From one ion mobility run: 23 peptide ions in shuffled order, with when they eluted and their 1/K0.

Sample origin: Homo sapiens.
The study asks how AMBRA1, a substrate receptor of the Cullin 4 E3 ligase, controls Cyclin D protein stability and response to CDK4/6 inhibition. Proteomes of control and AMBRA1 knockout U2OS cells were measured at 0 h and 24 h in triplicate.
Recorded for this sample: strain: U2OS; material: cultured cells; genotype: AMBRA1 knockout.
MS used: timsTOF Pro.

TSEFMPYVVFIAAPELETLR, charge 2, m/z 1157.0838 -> 1/K0 1.252, RT 40.6 min
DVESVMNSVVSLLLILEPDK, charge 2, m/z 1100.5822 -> 1/K0 1.250, RT 47.2 min
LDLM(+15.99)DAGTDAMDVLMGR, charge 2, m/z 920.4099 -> 1/K0 1.140, RT 32.7 min
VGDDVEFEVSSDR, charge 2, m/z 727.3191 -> 1/K0 0.997, RT 15.3 min
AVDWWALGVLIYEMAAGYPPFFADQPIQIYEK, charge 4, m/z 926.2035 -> 1/K0 1.064, RT 47.1 min
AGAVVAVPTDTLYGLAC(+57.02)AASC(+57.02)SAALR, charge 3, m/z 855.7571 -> 1/K0 1.093, RT 32.5 min
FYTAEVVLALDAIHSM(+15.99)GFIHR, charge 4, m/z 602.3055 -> 1/K0 0.879, RT 33.9 min
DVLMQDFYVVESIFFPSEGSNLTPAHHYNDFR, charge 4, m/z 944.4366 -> 1/K0 1.111, RT 42.4 min
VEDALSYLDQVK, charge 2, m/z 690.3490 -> 1/K0 1.000, RT 23.0 min
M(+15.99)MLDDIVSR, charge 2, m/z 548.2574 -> 1/K0 0.885, RT 16.9 min
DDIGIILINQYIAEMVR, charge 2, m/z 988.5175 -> 1/K0 1.184, RT 43.5 min
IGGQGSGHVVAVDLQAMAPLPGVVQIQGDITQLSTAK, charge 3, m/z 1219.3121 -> 1/K0 1.178, RT 35.3 min
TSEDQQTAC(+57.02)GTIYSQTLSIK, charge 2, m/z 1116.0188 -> 1/K0 1.226, RT 19.5 min
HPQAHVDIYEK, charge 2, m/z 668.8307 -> 1/K0 0.971, RT 7.0 min
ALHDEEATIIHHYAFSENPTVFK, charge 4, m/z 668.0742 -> 1/K0 0.887, RT 22.2 min
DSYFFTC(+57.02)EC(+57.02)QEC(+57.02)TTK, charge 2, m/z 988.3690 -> 1/K0 1.145, RT 18.1 min
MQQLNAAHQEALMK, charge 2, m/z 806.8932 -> 1/K0 1.131, RT 12.3 min
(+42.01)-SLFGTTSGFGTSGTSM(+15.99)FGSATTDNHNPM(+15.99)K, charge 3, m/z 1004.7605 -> 1/K0 1.229, RT 24.8 min
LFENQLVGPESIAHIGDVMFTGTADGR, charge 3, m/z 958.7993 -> 1/K0 1.053, RT 33.7 min
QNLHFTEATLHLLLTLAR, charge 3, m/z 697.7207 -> 1/K0 0.980, RT 35.1 min
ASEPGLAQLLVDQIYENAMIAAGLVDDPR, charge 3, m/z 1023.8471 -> 1/K0 1.219, RT 47.0 min
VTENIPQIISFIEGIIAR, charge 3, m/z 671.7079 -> 1/K0 0.949, RT 47.0 min
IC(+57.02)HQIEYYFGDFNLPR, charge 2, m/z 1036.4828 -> 1/K0 1.202, RT 26.9 min